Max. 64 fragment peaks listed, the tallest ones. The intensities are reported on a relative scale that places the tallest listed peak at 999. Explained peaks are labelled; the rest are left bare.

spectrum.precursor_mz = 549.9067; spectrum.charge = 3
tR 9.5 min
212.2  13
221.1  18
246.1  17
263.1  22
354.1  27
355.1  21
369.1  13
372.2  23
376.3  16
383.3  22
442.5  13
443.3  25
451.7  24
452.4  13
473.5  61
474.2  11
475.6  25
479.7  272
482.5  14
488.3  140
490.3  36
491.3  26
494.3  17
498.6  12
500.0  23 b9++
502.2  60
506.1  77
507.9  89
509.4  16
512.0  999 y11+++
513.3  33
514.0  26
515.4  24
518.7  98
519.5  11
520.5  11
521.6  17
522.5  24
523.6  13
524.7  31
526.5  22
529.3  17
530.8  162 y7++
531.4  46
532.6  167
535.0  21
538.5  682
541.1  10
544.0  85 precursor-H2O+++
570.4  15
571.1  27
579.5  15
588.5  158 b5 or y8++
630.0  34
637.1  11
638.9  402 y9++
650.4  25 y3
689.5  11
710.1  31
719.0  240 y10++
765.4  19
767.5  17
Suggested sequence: NPC(cam)TDGTHDC(cam)NK(tmt) (0.99)
Modified residues: carbamidomethylation on C3, carbamidomethylation on C10 and a TMT 6/10/11-plex tag on K12 | Calculated monoisotopic mass: 1646.6980 Da | Precursor mass error: +0.2 ppm | Protein: Thrombospondin-1 (Thbs1, P35441) | Location: 648-659 | Order taken from the database: T4-D5, G6-D9, C10-K12

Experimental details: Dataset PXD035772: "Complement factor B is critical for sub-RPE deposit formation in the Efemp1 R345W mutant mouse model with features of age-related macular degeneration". Source species: Mus musculus. Digestion was done with trypsin. Instrument: Orbitrap Fusion Lumos (fragmentation by CID). Fragment masses are of low resolution, good to about 0.5 m/z.